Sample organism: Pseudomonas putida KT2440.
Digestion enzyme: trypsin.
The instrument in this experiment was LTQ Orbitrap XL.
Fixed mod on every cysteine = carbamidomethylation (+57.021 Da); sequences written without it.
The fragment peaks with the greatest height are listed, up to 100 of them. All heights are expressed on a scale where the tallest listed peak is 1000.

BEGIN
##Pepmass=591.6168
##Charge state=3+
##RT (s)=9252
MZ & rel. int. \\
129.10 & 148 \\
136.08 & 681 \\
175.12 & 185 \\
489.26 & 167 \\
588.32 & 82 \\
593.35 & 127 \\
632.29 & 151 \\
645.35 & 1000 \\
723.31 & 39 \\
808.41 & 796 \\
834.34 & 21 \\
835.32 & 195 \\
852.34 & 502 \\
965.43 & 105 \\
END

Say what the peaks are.
mz,ion
136.08,imm Y
175.12,y1
489.26,y3
588.32,y4
645.35,y5
723.31,b7
808.41,y6
834.34,b8-H2O
835.32,b8-NH3
852.34,b8
965.43,b9

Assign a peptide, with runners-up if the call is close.
QGHDDLGEIYGVQWR
Estimated probability: 99%

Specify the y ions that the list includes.
y1, y3, y4, y5 and y6.

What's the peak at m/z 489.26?
Assignment for m/z 489.26: y3, i.e. the last 3 residues (QWR), charge 1+.

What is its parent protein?
Thymidylate synthase (thyA, Q88CN9), residues 97 to 111.

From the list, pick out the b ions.
b7, b8 and b9.